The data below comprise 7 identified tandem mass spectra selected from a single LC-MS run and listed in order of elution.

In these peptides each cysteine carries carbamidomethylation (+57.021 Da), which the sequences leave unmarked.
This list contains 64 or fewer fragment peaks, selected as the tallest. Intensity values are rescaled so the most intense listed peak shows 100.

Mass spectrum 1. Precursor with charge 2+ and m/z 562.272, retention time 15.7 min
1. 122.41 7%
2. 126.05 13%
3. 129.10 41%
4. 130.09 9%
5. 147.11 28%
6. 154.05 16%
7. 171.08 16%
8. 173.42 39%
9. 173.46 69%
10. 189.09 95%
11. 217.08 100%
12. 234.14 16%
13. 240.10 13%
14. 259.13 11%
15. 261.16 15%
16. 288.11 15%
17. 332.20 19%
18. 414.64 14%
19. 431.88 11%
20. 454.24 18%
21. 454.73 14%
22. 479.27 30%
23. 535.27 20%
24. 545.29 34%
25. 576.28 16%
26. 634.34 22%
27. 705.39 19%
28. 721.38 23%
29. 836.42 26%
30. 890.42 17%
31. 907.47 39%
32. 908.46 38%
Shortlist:
#1 SEADNKFANK - secure
Matched intensity: 49%
Cleavages seen: 6 of 9
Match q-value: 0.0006
Measured neutral mass: 1122.529 Da
Marked peaks: {"y1-18": 129.10, "y1-17": 130.09, "y1": 147.11, "a2": 189.09, "b2": 217.08, "y2": 261.16, "y3": 332.20, "y8^2+": 454.24, "y4": 479.27, "y7": 836.42, "y8": 907.47}

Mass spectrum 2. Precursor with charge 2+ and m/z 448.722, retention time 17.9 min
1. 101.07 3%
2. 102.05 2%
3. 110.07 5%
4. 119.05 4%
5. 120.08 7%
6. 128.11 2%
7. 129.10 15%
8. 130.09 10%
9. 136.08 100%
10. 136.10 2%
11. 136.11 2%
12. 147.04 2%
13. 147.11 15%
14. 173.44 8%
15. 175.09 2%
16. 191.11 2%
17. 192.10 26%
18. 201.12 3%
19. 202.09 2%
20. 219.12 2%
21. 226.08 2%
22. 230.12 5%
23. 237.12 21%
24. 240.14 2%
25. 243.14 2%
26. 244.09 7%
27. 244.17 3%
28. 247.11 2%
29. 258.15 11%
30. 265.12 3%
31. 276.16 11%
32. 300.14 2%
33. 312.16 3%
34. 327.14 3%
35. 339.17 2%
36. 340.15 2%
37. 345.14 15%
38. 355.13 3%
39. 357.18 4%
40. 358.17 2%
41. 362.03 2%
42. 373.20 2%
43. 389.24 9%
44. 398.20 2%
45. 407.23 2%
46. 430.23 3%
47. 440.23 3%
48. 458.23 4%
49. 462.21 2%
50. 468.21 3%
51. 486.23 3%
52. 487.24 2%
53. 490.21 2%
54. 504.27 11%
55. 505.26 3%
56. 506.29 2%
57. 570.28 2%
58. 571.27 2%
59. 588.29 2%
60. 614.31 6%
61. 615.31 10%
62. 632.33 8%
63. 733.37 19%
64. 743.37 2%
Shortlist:
#1 YTQDIEK - secure
Matched intensity: 69%
Cleavages seen: 6 of 6
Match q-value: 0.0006
Measured neutral mass: 895.429 Da
Marked peaks: {"imm Q": 101.07, "imm E": 102.05, "y1-18": 129.10, "y1-17": 130.09, "imm Y": 136.08, "y1": 147.11, "TQ internal": 230.12, "a2": 237.12, "IE internal": 243.14, "QD internal": 244.09, "b2-18": 247.11, "y2-18": 258.15, "b2": 265.12, "y2": 276.16, "TQD internal": 345.14, "QDI internal": 357.18, "y3": 389.24, "TQDI internal": 458.23, "y4-17": 487.24, "y4": 504.27, "y5-18": 614.31, "y5-17": 615.31, "y5": 632.33, "y6": 733.37}

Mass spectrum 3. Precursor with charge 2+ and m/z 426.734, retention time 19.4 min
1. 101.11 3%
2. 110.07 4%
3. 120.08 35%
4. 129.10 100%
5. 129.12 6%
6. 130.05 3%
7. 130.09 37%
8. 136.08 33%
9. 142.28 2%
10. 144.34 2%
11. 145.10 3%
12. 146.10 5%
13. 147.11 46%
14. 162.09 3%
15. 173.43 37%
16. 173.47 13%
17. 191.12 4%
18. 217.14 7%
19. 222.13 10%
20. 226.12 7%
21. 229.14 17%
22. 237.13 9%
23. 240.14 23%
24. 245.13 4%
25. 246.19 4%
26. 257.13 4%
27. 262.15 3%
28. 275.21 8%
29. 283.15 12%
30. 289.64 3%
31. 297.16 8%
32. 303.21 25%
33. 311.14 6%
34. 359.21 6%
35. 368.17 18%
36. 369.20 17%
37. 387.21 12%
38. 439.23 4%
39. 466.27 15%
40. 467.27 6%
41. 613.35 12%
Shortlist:
#1 (-17.03)-QKFYGVK - secure
Matched intensity: 69%
Cleavages seen: 5 of 6
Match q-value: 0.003
Measured neutral mass: 851.453 Da
Marked peaks: {"imm K": 101.11, "imm F": 120.08, "y1-18": 129.10, "y1-17": 130.09, "imm Y": 136.08, "y1": 147.11, "b2-18": 222.13, "b2": 240.14, "y2": 246.19, "y3": 303.21, "a3": 359.21, "FYG internal": 368.17, "b3-18": 369.20, "b3": 387.21, "y4": 466.27, "y5": 613.35}

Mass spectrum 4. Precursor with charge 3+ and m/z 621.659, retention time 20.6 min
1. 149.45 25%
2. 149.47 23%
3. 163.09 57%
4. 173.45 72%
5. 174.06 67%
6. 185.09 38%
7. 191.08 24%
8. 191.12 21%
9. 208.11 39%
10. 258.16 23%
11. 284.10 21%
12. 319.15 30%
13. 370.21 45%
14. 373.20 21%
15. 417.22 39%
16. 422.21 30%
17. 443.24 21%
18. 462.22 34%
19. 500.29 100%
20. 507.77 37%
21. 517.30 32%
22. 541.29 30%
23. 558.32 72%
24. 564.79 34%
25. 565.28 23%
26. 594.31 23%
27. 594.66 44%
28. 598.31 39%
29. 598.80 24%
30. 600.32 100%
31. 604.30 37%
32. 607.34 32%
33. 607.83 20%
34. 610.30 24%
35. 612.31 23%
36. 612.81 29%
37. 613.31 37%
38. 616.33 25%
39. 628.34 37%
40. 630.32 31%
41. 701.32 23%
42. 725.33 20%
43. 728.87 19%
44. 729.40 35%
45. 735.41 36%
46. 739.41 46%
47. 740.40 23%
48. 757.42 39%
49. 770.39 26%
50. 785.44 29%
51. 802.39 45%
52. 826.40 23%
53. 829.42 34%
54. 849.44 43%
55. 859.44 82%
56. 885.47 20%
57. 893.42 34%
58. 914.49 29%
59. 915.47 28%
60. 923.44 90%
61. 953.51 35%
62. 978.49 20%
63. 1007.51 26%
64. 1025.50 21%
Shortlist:
#1 TRIEKEQENISQM(+15.99)LK - secure
Matched intensity: 37%
Cleavages seen: 8 of 14
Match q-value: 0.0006
Measured neutral mass: 1861.955 Da
Marked peaks: {"b2": 258.16, "b6-18^2+": 370.21, "b7^2+": 443.24, "b4": 500.29, "b8^2+": 507.77, "y5-64": 558.32, "b9^2+": 564.79, "prec-64^3+": 600.32, "y5-18": 604.30, "b10-17^2+": 612.81, "b10-17^2+ M+1": 613.31, "b12^2+": 728.87, "y6": 735.41, "b6-18": 739.41, "b6-17": 740.40, "b6": 757.42, "b13^2+": 802.39, "y7": 849.44, "b7": 885.47, "y8-64": 914.49, "y8": 978.49}

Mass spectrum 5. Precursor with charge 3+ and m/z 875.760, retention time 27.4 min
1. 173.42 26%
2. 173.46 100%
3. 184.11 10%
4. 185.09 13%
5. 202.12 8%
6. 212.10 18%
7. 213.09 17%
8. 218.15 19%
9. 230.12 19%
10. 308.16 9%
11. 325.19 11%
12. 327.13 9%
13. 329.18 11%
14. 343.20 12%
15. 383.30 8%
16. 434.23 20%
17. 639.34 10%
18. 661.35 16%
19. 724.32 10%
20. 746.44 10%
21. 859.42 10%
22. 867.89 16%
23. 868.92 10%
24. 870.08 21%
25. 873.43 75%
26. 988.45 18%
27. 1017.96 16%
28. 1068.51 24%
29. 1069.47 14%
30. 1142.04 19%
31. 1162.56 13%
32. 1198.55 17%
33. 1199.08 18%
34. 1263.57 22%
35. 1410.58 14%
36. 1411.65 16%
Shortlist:
#1 QTLFTTTDRTELTEDPDNLSEAK - probable
Matched intensity: 49%
Cleavages seen: 10 of 22
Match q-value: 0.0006
Measured neutral mass: 2624.258 Da
Marked peaks: {"a2": 202.12, "b2-18": 212.10, "b2-17": 213.09, "y2": 218.15, "b2": 230.12, "b3-18": 325.19, "y3-18": 329.18, "b3": 343.20, "y4": 434.23, "y6": 661.35, "y15^2+": 859.42, "prec-17^3+": 870.08, "y8": 873.43, "y9": 988.45, "y18^2+": 1017.96, "y19^2+": 1068.51, "y20^2+": 1142.04}

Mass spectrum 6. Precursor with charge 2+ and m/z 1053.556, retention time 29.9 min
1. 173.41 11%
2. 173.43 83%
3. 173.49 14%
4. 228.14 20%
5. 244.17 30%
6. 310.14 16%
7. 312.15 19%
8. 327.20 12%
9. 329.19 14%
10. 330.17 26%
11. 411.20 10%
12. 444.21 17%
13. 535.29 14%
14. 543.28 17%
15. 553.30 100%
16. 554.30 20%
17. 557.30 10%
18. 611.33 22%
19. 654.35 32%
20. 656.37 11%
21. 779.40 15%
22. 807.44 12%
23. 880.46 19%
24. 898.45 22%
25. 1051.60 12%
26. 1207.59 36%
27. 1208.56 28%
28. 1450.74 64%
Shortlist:
#1 LDTLNVPSSEPLSVTPPDPK - probable
Matched intensity: 51%
Cleavages seen: 6 of 19
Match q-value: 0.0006
Measured neutral mass: 2105.097 Da
Marked peaks: {"LN internal": 228.14, "y2": 244.17, "PPD internal": 310.14, "b3-18": 312.15, "b3": 330.17, "y5-18": 535.29, "y5": 553.30, "b5": 557.30, "y6": 654.35, "b6": 656.37, "y17-17^2+": 880.46, "y14": 1450.74}

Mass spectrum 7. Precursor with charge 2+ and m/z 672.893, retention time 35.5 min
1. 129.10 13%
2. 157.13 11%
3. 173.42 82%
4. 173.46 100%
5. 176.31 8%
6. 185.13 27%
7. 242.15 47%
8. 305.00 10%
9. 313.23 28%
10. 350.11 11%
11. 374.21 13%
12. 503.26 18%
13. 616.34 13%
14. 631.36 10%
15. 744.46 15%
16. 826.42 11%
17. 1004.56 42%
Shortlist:
#1 IAGVPYLEILEK - probable
Matched intensity: 39%
Cleavages seen: 5 of 11
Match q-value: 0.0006
Measured neutral mass: 1343.771 Da
Marked peaks: {"y1-18": 129.10, "a2": 157.13, "b2": 185.13, "b3": 242.15, "PYLEI internal": 616.34, "y5": 631.36, "y6": 744.46, "y8": 1004.56}

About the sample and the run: The sample was taken from Fusobacterium nucleatum subsp. nucleatum ATCC 23726. Sample details: strain: ATCC 23726. Digestion: trypsin. Note that the data were acquired on Orbitrap Fusion with HCD fragmentation.